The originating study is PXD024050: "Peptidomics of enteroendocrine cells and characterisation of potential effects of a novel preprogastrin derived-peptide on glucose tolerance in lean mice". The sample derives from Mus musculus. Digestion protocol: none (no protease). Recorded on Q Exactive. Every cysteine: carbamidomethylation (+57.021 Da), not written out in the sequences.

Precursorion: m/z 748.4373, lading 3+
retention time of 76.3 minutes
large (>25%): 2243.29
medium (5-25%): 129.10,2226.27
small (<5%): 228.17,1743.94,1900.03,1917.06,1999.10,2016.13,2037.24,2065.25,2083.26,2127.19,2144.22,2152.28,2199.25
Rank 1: VKVGVNGFGRIGRLVTRAAIC [60%]; alternatively other [40%]
Precursor neutral mass: 2242.290 Da
Annotated peaks: b2 (228.17) | y16-NH3 (1743.94) | y18-NH3 (1900.03) | y18 (1917.06) | y19-NH3 (1999.10) | y19 (2016.13) | a20 (2037.24) | b20 (2065.25) | y20-NH3 (2127.19) | y20 (2144.22) | prec (2243.29)